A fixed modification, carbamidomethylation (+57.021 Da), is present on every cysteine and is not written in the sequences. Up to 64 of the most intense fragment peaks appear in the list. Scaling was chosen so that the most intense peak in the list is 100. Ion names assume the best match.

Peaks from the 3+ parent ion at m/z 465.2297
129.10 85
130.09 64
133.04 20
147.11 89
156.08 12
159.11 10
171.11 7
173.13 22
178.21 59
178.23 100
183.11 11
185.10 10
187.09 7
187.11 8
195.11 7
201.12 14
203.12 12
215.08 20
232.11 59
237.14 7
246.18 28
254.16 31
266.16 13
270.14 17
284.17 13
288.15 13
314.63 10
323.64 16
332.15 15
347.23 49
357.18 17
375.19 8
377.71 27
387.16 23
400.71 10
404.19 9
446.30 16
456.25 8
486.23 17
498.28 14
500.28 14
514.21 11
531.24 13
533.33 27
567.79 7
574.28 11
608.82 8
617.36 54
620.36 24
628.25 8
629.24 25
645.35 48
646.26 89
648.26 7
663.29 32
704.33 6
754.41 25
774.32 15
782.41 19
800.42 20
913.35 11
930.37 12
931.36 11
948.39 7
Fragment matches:
y1 +K	147.11
y2 +V	246.18
y3 +T	347.23
y4 +V	446.30
y5 +S	533.33
y6 +S	620.36
y10^2	567.79
b4	531.24
b5 +D	646.26
b5^2	323.64
b6 +Q	774.32
b8 +SS	948.39
y1-H2O	129.10
y1-NH3	130.09
y11-NH3^2	608.82
b4-NH3	514.21
b5-H2O	628.25
b5-NH3	629.24
b5-H2O^2	314.63
b8-H2O	930.37
b8-NH3	931.36
a1	133.04
a2	232.11
internal SV-CO	159.11
internal VT-CO	173.13
internal VT-H2O	183.11
internal SV	187.11
internal VT	201.12
internal SVT-H2O	270.14
internal SVT	288.15
internal SSVT	375.19
internal RDD	387.16
internal VRDD	486.23
Peptide call: CVRDDQSSVTVK
Conf.: almost certain, 99%
Precursor error: +0.4 ppm
Explained intensity: 56%
Bonds covered: 9 of 11
Stretches of unproven order: C1-V2, R3-D4

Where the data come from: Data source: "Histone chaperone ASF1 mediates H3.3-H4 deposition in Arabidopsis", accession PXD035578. Sample origin: Arabidopsis thaliana. Proteins were cut into peptides with trypsin. MS2 fragmentation method: HCD.